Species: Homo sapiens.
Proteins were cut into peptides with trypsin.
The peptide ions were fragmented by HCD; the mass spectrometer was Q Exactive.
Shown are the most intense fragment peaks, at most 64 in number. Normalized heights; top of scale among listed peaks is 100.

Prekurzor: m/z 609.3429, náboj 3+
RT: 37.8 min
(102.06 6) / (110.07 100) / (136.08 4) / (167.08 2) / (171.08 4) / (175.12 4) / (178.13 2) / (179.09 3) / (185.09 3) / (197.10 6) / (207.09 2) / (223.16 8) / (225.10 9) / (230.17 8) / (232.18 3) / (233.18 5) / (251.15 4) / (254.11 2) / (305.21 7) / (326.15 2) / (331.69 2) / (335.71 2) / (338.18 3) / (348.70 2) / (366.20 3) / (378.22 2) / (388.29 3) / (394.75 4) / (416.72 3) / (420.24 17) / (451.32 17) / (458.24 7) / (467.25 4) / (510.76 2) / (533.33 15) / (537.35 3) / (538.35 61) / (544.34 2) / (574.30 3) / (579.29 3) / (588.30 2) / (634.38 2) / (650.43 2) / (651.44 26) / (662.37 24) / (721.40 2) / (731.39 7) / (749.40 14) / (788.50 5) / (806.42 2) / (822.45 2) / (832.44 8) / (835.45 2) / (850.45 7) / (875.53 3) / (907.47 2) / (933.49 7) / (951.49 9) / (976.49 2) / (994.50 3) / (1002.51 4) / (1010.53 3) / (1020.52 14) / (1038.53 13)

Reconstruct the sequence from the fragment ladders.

The neutral mass calculated from the precursor m/z 609.3429 and charge 3+ is 1825.007 Da.

The y series is read from the C-terminus and starts from water plus a proton (19.018):
y1 451.32: +432.30 = K(+304.21)
y2 538.35: +87.03 = S
y3 651.44: +113.09 = L/I
y4 788.50: +137.06 = H
y5 875.53: +87.03 = S
Last y -> MH+ (whole peptide): 950.48 = a gap (residues unknown)

b ladder as read from the N-terminus, with a proton (1.007) as the base:
b1 420.24: +419.23 = D with the terminal +304.21
b2 533.33: +113.09 = L/I
b3 662.37: +129.04 = E
b4 749.40: +87.03 = S
b5 850.45: +101.05 = T
b6 951.49: +101.04 = T
b7 1038.53: +87.04 = S

The matched peptide is [+304.2071]-DLESTTSHISK[+304.2071], calculated mass 1825.008 Da. These steps cannot tell L from I.

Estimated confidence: near certain, 99%
Explained peaks:
mz,ion
110.07,imm. H
538.35,y2
651.44,y3
662.37,b3
420.24,b1
451.32,y1
533.33,b2
749.40,b4
1020.52,b7-H2O
1038.53,b7
951.49,b6
225.10,int SH
223.16,int HI-CO
832.44,b5-H2O
850.45,b5
933.49,b6-H2O
305.21,intact tag
731.39,b4-H2O
197.10,int SH-CO
102.06,imm. E
788.50,y4
394.75,y4^2
251.15,int HI
875.53,y5
338.18,int SHI
1010.53,a7
579.29,b8-H2O^2
721.40,a4
634.38,a3
822.45,a5
588.30,b8^2
207.09,int SH-H2O
326.15,int TSH